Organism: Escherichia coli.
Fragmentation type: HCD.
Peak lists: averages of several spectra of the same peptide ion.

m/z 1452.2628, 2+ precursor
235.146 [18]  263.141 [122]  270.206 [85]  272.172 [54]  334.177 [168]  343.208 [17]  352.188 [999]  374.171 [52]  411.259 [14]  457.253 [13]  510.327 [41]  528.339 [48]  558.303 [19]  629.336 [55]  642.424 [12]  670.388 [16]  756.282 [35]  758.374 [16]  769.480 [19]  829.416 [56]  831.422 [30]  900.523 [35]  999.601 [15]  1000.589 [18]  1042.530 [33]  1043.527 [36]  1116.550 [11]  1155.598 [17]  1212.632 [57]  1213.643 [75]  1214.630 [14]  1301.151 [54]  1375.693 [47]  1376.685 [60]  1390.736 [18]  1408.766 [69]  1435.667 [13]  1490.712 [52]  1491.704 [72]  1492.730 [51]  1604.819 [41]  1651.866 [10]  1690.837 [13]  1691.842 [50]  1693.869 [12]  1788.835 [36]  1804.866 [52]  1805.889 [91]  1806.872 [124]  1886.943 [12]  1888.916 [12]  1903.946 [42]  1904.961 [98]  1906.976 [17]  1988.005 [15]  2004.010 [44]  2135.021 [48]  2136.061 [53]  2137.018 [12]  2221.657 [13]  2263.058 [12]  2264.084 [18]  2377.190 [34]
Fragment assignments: 334.177: internal YGL, 1806.872: y17+ isotope, 1904.961: y18+, 1805.889: y17+, 1213.643: y12+ isotope, 1491.704: y14+ isotope, 1376.685: y13+ isotope, 1212.632: y12+, 829.416: y8+, 629.336: y6+, 272.172: y2+, 1490.712: y14+, 1492.730: y14+ 2nd isotope, 528.339: b5+, 2135.021: y20+, 1375.693: y13+, 2004.010: y19+, 510.327: b5-H2O+, 1788.835: y17-NH3+, 1043.527: y10+ isotope, 900.523: b8+, 1042.530: y10+, 558.303: y5+, 769.480: b7+, 2264.084: y21+ isotope, 1000.589: b9+ isotope, 1155.598: y11+, 343.208: y3+, 758.374: y7+, 999.601: b9+, 411.259: b4-H2O+, 1214.630: y12+ 2nd isotope, 457.253: y4+, 1690.837: y16+, 1886.943: y18-H2O+, 2263.058: y21+
Top candidate: IITTVLQMVVN(deam)SIDYGLNVAEATNAPR (0.95)
Modified residues: deamidation on N11; Chemical formula: C127H211N33O42S; Monoisotopic mass: 2902.5110 Da; Explained intensity: 46%; Bond coverage: 19 of 26; Species: Escherichia coli; Residues whose order the peaks leave open: I1-V5, S12-I13, N18-V19, P26-R27